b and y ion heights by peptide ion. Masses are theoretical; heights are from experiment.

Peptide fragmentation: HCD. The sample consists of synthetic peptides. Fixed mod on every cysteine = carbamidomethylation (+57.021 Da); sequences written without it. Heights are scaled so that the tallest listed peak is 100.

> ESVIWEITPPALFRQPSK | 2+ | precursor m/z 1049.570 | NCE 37
1140.652 100 [y10]
1241.700 36 [y11]
316.150 25 [b3]
1354.784 23 [y12]
1483.827 15 [y13]
1043.600 14 [y9]
1669.906 13 [y14]
217.082 12 [b2]
570.830 11 [y10^2]
744.356 8 [b6]
331.198 8 [y3]
615.314 7 [b5]
875.510 5 [y7]
762.426 4 [y6]
946.547 4 [y8]
147.113 2 [y1]
857.440 2 [b7]
1782.990 2 [y15]

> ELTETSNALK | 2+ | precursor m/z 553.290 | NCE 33
633.357 100 [y6]
863.447 91 [y8]
147.113 66 [y1]
762.399 53 [y7]
532.309 44 [y5]
243.134 29 [b2]
260.197 24 [y2]
331.234 13 [y3]
445.277 10 [y4]
432.227 5 [y8^2]

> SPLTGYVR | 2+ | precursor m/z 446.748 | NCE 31
595.320 100 [y5]
708.404 58 [y6]
494.272 41 [y4]
185.092 30 [b2]
403.232 15 [y7^2]
175.119 12 [y1]
298.176 7 [b3]
437.251 4 [y3]
805.457 3 [y7]
399.224 3 [b4]
274.187 2 [y2]
354.706 1 [y6^2]
619.309 1 [b6]